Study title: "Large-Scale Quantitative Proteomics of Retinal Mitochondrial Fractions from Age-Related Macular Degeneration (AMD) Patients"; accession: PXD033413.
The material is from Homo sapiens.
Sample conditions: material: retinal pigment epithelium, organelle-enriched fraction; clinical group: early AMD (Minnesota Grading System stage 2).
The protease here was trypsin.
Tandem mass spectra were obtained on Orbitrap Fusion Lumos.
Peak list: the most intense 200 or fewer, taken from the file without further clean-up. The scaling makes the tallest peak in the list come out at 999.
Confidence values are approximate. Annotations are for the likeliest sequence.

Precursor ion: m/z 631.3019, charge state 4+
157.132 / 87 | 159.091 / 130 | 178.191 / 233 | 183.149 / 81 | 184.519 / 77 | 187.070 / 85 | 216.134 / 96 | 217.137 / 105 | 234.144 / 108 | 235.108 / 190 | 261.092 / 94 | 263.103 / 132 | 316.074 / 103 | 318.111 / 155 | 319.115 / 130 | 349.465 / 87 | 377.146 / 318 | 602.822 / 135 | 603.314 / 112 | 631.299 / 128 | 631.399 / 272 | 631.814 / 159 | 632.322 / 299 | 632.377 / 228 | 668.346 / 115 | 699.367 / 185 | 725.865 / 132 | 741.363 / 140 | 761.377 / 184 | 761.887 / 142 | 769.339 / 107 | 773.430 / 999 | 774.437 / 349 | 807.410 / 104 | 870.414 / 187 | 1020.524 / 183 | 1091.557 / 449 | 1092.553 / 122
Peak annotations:
- 1091.557: y10
- 870.414: b7
- 761.377: y14^2+
- 1020.524: y9
- 318.111: int. MAD
- 741.363: b6
- 602.822: y11^2+
- 725.865: y13^2+
- 631.299: prec^4+
- 1092.553: y10 M+1
- 668.346: y12^2+
- 234.144: y2
- 216.134: y2-18
Best candidate: ITHFNQEMADMIADSLKDDLSK
Certainty: fairly high
Other contenders: none found
Precursor mass error: -1.7 ppm; Species: Homo sapiens; Neutral mass: 2521.178 Da; Termini: one end was not made by the enzyme